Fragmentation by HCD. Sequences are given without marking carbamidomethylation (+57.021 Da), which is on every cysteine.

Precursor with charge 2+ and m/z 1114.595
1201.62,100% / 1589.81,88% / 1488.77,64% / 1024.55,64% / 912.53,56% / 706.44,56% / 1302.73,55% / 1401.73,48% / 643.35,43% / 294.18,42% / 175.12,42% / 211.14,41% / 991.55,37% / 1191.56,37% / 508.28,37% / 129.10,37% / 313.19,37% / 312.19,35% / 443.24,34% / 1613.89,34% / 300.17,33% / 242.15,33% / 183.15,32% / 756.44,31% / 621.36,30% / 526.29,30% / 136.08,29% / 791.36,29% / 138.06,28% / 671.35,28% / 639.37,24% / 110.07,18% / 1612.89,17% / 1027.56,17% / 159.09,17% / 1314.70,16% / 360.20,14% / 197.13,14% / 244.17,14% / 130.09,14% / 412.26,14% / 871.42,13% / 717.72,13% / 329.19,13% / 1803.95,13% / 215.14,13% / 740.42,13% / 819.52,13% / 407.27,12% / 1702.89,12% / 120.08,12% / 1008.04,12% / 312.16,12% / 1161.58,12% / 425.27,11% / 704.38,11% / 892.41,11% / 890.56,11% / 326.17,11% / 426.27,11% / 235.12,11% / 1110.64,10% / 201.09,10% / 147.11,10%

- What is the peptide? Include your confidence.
  VDPLTITSSLSSDGVLTVNGPR
Match confidence: 99%

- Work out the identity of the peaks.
  175.12 y1 | 329.19 y3 | 443.24 y4 | 643.35 y6 | 756.44 y7 | 912.53 y9 | 1314.70 y13 | 1401.73 y14 | 1488.77 y15 | 1589.81 y16 | 1702.89 y17 | 1803.95 y18 | 312.16 b3 | 526.29 b5 | 639.37 b6 | 740.42 b7 | 1027.56 b10 | 1201.62 b12 | 508.28 b5-H2O | 621.36 b6-H2O | 183.15 internal PL-CO | 197.13 internal LT-H2O | 211.14 internal PL | 215.14 internal LT | 294.18 internal PLT-H2O | 312.19 internal PLT | 326.17 internal DPL | 425.27 internal PLTI

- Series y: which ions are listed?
  y1, y3, y4, y6, y7, y9, y13, y14, y15, y16, y17 and y18.

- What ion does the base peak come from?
  mz=1201.62; ion=b12; description=the first 12 residues (VDPLTITSSLSS), charge 1+

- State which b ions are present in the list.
  b3, b5, b6, b7, b10 and b12.